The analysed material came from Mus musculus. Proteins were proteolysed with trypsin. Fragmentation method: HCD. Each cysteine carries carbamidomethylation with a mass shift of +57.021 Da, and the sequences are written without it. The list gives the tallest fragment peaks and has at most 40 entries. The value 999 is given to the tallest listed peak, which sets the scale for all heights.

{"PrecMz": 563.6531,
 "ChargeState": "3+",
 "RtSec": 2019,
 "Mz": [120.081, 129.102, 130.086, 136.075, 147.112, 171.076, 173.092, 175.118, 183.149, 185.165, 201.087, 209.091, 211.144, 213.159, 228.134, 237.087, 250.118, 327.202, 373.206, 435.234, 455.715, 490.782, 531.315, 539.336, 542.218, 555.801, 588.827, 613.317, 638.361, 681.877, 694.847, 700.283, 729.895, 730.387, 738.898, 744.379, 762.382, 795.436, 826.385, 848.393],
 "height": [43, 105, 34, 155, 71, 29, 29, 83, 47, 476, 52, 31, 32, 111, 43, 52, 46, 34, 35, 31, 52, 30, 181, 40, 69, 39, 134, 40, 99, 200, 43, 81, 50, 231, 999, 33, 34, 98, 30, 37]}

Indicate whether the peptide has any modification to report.
No, none.

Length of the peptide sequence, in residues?
14 residues.

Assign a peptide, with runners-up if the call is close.
#1 VINSVDIKQTRPYR (99%)

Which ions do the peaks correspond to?
136.075 is immonium Y, 175.118 is y1, 185.165 is a2, 213.159 is b2, 228.134 is internal IN, 327.202 is b3, 435.234 is y3, 531.315 is y8²⁺, 588.827 is y9²⁺, 638.361 is y10²⁺, 681.877 is y11²⁺, 729.895 is y12-H2O²⁺, 730.387 is y12-NH3²⁺, 738.898 is y12²⁺, 795.436 is y13²⁺